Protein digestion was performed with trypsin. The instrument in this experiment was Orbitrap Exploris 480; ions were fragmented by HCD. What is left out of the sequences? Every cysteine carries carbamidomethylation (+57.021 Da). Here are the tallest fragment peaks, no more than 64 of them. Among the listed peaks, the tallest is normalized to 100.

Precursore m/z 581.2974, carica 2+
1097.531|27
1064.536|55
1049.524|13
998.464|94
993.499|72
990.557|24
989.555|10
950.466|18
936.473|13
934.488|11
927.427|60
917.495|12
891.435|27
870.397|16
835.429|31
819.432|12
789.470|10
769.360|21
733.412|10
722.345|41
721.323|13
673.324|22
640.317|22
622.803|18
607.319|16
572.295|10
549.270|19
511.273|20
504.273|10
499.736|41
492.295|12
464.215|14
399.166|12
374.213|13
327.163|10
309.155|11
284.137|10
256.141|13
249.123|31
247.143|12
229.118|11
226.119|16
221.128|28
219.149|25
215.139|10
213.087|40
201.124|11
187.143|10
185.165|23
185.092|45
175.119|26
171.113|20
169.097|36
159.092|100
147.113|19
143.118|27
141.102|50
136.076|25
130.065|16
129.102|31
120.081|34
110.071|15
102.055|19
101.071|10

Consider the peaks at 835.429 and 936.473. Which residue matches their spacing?
A residue mass of 101.048, that of threonine (T), matches the observed gap of 101.044.

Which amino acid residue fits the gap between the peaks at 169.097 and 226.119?
The spacing comes out at 57.022. That corresponds to glycine (G), residue mass 57.021.

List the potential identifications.
PAGTIDDFIGR
How sure: near certain, 99%

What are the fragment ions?
993.499 -> y9, 1064.536 -> y10, 141.102 -> a2, 722.345 -> y6, 169.097 -> b2, 120.081 -> immonium F, 835.429 -> y7, 175.119 -> y1, 226.119 -> b3, 607.319 -> y5, 936.473 -> y8, 492.295 -> y4, 309.155 -> b4-H2O, 572.295 -> precursor-H2O++, 327.163 -> b4

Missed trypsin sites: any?
No missed sites.

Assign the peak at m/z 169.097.
At m/z 169.097 the ion is b2, which denotes the first 2 residues (PA), charge 1+.